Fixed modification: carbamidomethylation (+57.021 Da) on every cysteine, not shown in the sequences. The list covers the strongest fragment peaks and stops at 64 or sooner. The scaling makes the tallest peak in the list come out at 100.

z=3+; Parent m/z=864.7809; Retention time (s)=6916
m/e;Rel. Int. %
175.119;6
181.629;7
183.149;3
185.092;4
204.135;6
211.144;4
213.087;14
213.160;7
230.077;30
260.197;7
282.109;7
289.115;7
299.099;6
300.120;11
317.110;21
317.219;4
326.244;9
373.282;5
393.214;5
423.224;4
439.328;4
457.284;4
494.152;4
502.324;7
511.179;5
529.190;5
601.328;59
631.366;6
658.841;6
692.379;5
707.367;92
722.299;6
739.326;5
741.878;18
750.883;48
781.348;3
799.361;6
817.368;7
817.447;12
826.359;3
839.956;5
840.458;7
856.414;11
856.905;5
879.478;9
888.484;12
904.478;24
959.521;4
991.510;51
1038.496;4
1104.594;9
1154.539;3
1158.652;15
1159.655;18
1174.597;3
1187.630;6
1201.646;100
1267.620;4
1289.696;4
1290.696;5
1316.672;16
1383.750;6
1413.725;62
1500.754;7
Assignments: 204.135 [y2], 317.219 [y3], 959.521 [y8], 1187.630 [y10], 1383.750 [y12], 692.379 [y12++], 839.956 [y15++], 888.484 [y16++], 817.368 [b9], 879.478 [y16-H2O++], 799.361 [b9-H2O], 840.458 [y15++ M+1]
First choice: SGQGDASLTPPPTPVDLELDWVLGK
Match confidence: very likely, 90%
Modifications: none | Elemental formula: C116H182N28O39 | Calculated mass: 2591.3119 Da | Mass error: +3.5 ppm | Intensity explained: 9%
Further peaks fit a co-eluting peptide: DNSPDPLSSWEELLK/2 at m/z 865.42, with 230.077 [b2], 260.197 [y2], 317.110 [b3], 373.282 [y3], 502.324 [y4], 529.190 [b5], 631.366 [y5], 739.326 [b7], 817.447 [y6], 826.359 [b8], 904.478 [y7], 991.510 [y8], 1104.594 [y9], 1201.646 [y10], 1316.672 [y11], 1413.725 [y12], 1500.754 [y13]

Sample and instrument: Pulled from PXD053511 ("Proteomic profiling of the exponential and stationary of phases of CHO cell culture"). organism=Cricetulus griseus. Sample conditions: strain: CHO-K1GS (non-antibody producing); material: cell pellet; medium: CD FortiCHO with 4 mM L-glutamine; treatment: cycloheximide before harvest; dose: 100 µg/ml for 5 min; time: 96 h (exponential phase). Proteolysis was carried out with trypsin. Instrument: Orbitrap Eclipse; fragmentation: HCD.